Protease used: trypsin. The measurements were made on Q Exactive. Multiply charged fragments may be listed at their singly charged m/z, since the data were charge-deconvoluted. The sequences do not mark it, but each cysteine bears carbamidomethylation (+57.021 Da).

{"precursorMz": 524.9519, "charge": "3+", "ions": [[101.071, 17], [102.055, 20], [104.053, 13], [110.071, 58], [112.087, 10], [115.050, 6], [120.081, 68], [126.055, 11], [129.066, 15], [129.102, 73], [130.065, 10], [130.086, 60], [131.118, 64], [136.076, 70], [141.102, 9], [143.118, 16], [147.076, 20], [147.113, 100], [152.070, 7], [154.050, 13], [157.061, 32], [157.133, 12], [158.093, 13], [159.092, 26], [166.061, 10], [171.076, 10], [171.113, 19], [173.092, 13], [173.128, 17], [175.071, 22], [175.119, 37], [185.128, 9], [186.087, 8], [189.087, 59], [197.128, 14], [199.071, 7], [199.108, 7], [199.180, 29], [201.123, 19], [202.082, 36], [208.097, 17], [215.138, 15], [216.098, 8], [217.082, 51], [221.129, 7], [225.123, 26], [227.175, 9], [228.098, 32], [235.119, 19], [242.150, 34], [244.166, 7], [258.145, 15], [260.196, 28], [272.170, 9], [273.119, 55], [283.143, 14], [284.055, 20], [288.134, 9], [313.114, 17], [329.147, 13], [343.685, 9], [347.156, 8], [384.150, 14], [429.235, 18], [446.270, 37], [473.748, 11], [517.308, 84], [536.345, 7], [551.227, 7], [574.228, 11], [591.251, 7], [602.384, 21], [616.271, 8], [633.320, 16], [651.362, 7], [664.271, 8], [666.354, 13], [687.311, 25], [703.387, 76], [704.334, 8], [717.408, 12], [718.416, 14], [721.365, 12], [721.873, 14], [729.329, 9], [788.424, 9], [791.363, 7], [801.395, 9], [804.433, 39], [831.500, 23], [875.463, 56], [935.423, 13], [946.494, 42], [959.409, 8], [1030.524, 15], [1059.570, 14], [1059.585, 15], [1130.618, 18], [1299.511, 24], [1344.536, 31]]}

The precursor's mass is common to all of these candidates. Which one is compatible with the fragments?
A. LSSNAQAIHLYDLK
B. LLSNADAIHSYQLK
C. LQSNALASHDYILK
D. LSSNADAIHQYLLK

The answer is C. Compare the matched b and y ions: 5 for A, 3 for B, 12 for C and 4 for D.

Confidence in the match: 99%
Assignments:
| m/z | ion |
|---|---|
| 101.071 | imm Q |
| 110.071 | imm H |
| 129.102 | y1-H2O+ |
| 130.086 | y1-NH3+ |
| 136.076 | imm Y |
| 147.113 | y1+ |
| 225.123 | b2-NH3+ |
| 242.150 | b2+ |
| 260.196 | y2+ |
| 273.119 | internal-SNA |
| 429.235 | y7-H2O++ |
| 473.748 | y8++ |
| 536.345 | y4+ |
| 651.362 | y5+ |
| 666.354 | y12++ |
| 721.365 | y13-H2O++ |
| 721.873 | y13-NH3++ |
| 788.424 | y6+ |
| 875.463 | y7+ |
| 946.494 | y8+ |
| 1059.585 | y9+ |
| 1130.618 | y10+ |